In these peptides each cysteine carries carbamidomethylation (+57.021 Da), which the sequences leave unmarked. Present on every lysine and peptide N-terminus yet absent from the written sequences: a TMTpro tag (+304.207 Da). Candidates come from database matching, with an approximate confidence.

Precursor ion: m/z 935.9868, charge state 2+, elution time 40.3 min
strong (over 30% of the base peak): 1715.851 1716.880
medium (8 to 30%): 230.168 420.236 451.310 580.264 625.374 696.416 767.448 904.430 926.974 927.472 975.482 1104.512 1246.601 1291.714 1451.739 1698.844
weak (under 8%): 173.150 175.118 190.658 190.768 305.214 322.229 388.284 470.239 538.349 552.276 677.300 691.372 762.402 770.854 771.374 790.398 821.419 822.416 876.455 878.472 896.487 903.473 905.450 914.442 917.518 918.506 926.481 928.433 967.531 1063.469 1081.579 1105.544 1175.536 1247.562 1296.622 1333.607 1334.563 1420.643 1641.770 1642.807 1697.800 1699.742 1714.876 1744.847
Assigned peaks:
451.31 → y1 +K
538.35 → y2 +S
625.37 → y3 +S
696.42 → y4 +A
767.45 → y5 +A
896.49 → y6 +E
967.53 → y7 +A
1081.58 → y8 +N
1291.71 → y10 +PL
1451.74 → y11 +C
420.24 → b1 +D
580.26 → b2 +C
790.40 → b4 +PL
904.43 → b5 +N
975.48 → b6 +A
1104.51 → b7 +E
1175.54 → b8 +A
1246.60 → b9 +A
1333.61 → b10 +S
1420.64 → b11 +S
878.47 → y6-H2O
552.28 → a2
762.40 → a4
926.97 → prec-H2O++
927.47 → prec-NH3++
305.21 → intact tag
Likeliest peptide: DCPLNAEAASSK, 99%
PTMs: only the fixed ones | Chemical formula: C66[13C]14H133N17[15N]4O27S | Intensity explained: 49% | Organism: Homo sapiens | Stretches of unproven order: P3-L4

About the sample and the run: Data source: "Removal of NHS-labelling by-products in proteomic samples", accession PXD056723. Species listed for the study: Homo sapiens and Bos taurus. Sample details: strain: Expi293; material: cell line tryptic peptides; treatment: Tris quench. Peptides were generated by digestion with trypsin. Spectra were recorded on Orbitrap Ascend using HCD fragmentation.